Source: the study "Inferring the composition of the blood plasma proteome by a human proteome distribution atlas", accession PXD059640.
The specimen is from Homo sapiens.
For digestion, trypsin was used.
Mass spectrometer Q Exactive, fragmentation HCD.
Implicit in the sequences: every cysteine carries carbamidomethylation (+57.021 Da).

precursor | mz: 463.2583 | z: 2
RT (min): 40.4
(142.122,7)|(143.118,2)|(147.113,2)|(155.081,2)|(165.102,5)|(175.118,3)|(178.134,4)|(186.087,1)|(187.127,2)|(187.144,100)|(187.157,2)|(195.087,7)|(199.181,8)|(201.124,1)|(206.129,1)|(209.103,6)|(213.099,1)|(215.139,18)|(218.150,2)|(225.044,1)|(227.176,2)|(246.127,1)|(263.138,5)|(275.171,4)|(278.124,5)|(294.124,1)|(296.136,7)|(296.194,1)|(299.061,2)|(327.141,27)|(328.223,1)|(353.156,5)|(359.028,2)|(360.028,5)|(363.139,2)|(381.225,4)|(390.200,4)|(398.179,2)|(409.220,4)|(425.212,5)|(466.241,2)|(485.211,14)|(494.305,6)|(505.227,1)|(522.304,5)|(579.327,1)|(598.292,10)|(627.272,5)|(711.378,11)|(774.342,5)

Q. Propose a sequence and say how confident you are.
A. TILISAHGN
How sure: 0.99

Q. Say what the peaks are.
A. 187.14 is a2, 327.14 is y3, 215.14 is b2, 485.21 is y5, 711.38 is y7, 598.29 is y6, 199.18 is internal-IL-CO, 296.14 is internal-SAH, 195.09 is internal-HG, 209.10 is internal-AH, 278.12 is internal-SAH-H2O, 353.16 is internal-SAHG, 409.22 is internal-ISAH, 398.18 is y4, 227.18 is internal-IL, 201.12 is internal-IS, 328.22 is b3

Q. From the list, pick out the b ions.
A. b2 and b3.

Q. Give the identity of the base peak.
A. The signal at m/z 187.144 corresponds to a2, namely the first 2 residues (TI), charge 1+, minus CO.